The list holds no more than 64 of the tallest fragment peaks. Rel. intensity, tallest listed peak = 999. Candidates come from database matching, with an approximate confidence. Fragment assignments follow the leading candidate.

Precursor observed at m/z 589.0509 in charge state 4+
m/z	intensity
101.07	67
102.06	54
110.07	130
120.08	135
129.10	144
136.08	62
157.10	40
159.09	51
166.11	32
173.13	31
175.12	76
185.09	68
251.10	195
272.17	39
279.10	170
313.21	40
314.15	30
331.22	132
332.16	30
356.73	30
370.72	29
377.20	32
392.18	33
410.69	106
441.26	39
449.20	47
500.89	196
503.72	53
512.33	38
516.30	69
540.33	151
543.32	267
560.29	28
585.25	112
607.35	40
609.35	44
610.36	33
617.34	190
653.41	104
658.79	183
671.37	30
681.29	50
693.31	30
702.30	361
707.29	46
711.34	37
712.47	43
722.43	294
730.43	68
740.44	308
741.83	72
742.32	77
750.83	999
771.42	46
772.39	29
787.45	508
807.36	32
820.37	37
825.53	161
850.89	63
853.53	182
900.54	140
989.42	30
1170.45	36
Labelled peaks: y1 = 175.12; y2 = 331.22; y2(2+) = 166.11; y5 = 560.29; y7 = 820.37; y7(2+) = 410.69; y9(2+) = 503.72; y10(2+) = 585.25; y11(2+) = 658.79; y12(2+) = 702.30; y13(2+) = 750.83; y13(3+) = 500.89; y15(2+) = 850.89; b4 = 441.26; b5 = 540.33; b6 = 653.41; b7 = 740.44; b7(2+) = 370.72; b8 = 853.53; y2-18 = 313.21; y9-17 = 989.42; y13-18(2+) = 741.83; y13-17(2+) = 742.32; b7-18 = 722.43; a5 = 512.33; a8 = 825.53; int. GV-28 = 129.10; int. GV = 157.10; int. PS = 185.09; int. PSF-18 = 314.15; int. PSF = 332.16; int. PSFYAD = 681.29; imm. E = 102.06; imm. F = 120.08; imm. Y = 136.08
Assignment: NRIGVLSLPSFYADMEGGDRR, probability 99%
PTMs: none
Molecular formula: C101H161N31O32S
Calculated monoisotopic mass: 2352.1645 Da
Precursor error: +4.3 ppm
Bond coverage: 13 of 20
Protein: Carboxyl-terminal protease (Amuc_1631, B2UM07)
Species: Akkermansia muciniphila
Order taken from the database: N1-G4, A13-D14, M15-E16, G17-D19
Further peaks fit a co-eluting peptide: DYIGLTMLPR (2+), giving y2 = 272.17; b2 = 279.10; b3 = 392.18; b4 = 449.20; y4 = 516.30; y5 = 617.34; y6 = 730.43; y7 = 787.45; y8 = 900.54

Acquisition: Origin (species): Akkermansia muciniphila ATCC BAA-835. The sample: strain: MucT (ATCC BAA-835); material: cells; medium: basal medium; treatment: vehicle control; time: 21 h. Peptides were produced with trypsin as the protease. Measured on Orbitrap Exploris 480 (HCD).